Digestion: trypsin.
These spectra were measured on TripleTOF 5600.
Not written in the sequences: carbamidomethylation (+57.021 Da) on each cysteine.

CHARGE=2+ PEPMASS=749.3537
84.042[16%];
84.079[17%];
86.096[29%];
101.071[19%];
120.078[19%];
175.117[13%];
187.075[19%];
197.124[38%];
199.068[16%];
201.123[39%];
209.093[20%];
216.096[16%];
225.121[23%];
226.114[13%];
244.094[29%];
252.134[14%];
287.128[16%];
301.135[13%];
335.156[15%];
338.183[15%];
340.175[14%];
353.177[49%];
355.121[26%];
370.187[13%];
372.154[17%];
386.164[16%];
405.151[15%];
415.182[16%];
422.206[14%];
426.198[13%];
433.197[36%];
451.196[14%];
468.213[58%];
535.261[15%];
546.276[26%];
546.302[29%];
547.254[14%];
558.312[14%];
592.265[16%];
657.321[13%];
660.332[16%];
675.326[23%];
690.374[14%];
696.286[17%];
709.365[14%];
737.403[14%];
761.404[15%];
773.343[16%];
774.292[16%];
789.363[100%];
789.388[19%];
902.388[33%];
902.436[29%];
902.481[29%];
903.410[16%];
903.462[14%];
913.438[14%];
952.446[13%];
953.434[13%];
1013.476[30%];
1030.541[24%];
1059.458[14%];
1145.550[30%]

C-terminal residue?
Arginine [R].

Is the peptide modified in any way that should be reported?
Yes. Modification entry: cyclisation to pyroglutamate on the N-terminus.

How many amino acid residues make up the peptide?
Residues: 12.

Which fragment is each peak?
175.117 is y(1) +R | 433.197 is y(3) +EE | 546.276 is y(4) +L | 675.326 is y(5) +E | 789.363 is y(6) +N | 902.436 is y(7) +L | 1145.550 is y(9) +DQ | 225.121 is b(2) +(-17.03)-QI | 353.177 is b(3) +Q | 468.213 is b(4) +D | 709.365 is b(6) +QL | 952.446 is b(8) +NE | 287.128 is y(2)-NH3 | 415.182 is y(3)-H2O | 657.321 is y(5)-H2O | 1013.476 is y(8)-NH3 | 197.124 is a(2) | 86.096 is imm L/I | 101.071 is imm Q

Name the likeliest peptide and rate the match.
(-17.03)-QIQDQLNELEER - 0.99

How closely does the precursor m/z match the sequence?
Theory gives m/z 749.3626; the error is then -11.9 ppm.

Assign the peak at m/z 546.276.
mz=546.276; ion=y(4); description=the last 4 residues (LEER), charge 1+

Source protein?
RNA polymerase-associated protein RTF1 homolog (RTF1, Q92541), residues 534 to 545.